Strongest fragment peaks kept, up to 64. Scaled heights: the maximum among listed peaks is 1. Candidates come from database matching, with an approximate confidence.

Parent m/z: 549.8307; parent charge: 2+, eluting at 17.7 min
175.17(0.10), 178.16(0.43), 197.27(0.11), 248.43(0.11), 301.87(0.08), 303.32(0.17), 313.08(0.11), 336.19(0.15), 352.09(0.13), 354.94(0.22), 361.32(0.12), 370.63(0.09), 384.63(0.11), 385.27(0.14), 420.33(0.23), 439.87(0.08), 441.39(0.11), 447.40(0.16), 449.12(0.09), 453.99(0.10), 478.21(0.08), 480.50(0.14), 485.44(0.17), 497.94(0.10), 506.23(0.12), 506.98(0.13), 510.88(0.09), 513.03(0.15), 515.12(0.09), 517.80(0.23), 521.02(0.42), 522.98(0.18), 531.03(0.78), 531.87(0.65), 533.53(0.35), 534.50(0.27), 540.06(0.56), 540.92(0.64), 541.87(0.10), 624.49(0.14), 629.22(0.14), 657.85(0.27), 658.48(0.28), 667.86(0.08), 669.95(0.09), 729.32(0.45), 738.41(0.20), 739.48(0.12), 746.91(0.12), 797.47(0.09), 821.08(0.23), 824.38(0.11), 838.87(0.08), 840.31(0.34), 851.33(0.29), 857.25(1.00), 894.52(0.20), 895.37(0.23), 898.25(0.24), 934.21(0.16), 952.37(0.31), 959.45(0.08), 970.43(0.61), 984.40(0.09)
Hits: {"KLQAPAELTK": "firm"}
Elemental formula: C49H87N13O15
Theoretical neutral mass: 1097.6445 Da
Precursor mass error: +2.2 ppm
Matched intensity: 28%
Bonds covered: 6 of 9
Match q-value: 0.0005
Source protein: HPr kinase/phosphorylase (hprK, A0A2T5IMG9)
Protein's organism: Trichococcus patagoniensis
Ions assigned:
352.09,b3-H2O
361.32,y3
540.92,precursor-H2O++
729.32,y7
738.41,b7
739.48,b7 isotope
851.33,b8
857.25,y8
952.37,b9
970.43,y9

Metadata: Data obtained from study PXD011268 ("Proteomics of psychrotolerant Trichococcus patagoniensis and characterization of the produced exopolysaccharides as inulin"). The sample was obtained from Trichococcus patagoniensis. Conditions of this sample: strain: DSM 18806T; material: cells; treatment: growth at 30 °C; extract: French press lysate, in-gel tryptic digest; fraction: gel slice c. For digestion, trypsin was used. Fragmentation was carried out by CID, with LTQ Orbitrap as the instrument. Expect fragment mass errors of up to 0.5 m/z.